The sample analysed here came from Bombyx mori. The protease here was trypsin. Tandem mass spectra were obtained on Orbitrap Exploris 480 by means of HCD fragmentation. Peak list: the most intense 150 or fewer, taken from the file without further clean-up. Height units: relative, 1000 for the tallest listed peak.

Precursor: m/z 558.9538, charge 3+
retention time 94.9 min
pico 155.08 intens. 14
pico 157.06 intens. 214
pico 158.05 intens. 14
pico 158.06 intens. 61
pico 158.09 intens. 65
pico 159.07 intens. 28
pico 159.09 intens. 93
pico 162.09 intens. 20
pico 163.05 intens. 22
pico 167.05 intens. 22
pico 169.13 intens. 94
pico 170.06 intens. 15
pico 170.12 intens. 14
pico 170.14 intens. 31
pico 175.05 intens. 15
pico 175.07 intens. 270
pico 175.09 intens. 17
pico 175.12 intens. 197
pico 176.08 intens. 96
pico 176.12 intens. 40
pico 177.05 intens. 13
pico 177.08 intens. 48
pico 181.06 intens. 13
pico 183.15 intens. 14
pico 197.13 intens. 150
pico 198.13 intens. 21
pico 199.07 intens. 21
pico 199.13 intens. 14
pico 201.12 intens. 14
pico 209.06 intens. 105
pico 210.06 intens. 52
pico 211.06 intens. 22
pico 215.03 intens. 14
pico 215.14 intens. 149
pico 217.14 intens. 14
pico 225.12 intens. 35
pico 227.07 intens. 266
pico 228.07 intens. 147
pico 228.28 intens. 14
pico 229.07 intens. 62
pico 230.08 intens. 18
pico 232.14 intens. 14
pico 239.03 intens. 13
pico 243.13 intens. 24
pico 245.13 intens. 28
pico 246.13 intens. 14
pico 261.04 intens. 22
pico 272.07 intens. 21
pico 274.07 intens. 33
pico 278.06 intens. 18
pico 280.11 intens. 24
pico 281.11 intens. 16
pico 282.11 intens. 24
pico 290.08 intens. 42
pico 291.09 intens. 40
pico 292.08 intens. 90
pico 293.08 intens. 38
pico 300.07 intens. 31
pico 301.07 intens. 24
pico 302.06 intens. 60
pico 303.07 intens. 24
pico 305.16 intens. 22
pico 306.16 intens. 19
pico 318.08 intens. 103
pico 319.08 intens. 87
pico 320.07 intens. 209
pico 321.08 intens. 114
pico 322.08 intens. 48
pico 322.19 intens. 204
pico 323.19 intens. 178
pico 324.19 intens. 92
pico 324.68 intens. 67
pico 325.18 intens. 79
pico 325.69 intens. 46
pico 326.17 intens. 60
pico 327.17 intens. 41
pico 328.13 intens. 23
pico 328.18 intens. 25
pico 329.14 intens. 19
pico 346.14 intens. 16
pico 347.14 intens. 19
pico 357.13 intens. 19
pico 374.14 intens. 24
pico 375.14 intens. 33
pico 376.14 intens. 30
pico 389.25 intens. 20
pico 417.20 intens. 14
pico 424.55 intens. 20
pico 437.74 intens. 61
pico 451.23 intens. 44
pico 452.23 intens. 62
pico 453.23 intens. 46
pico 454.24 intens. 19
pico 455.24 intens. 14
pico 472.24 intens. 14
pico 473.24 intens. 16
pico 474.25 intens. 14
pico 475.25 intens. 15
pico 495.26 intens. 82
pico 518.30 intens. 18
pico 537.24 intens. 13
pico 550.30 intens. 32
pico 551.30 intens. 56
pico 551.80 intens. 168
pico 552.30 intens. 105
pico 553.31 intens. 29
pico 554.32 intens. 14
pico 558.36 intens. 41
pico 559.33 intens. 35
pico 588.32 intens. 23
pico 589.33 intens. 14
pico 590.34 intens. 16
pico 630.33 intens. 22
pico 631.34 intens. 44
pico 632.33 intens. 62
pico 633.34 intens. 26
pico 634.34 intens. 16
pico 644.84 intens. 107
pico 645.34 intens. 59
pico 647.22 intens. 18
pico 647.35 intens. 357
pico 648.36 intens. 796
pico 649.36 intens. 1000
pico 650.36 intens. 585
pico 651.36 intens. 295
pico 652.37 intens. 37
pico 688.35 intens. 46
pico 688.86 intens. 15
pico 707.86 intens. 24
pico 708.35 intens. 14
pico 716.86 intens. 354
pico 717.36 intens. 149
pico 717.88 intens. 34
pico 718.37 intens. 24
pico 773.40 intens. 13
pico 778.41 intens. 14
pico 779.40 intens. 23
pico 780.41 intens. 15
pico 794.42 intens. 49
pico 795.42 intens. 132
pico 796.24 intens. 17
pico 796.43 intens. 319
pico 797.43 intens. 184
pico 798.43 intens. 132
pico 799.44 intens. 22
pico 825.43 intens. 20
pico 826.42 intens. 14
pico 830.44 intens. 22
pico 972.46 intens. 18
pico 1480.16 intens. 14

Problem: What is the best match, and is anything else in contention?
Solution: EIGSWLDRAEETLR (99%)

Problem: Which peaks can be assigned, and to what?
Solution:
- 175.12: y_1
- 389.25: y_3
- 518.30: y_4
- 437.74: y_7 2+
- 495.26: y_8 2+
- 551.80: y_9 2+
- 644.84: y_10 2+
- 688.35: y_11 2+
- 716.86: y_12 2+
- 243.13: b_2
- 158.09: y_1-NH3
- 707.86: y_12-H2O 2+
- 225.12: b_2-H2O
- 215.14: a_2
- 159.09: imm(W)
- 176.12: y_1 13C
- 552.30: y_9 2+ 13C
- 645.34: y_10 2+ 13C
- 688.86: y_11 2+ 13C
- 717.36: y_12 2+ 13C

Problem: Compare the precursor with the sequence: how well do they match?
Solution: The calculated m/z is 558.9530, so the error is +1.4 ppm.

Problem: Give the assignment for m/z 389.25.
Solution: m/z 389.25 is identified as y_3, representing the last 3 residues (TLR), charge 1+.

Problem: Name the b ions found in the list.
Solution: b2.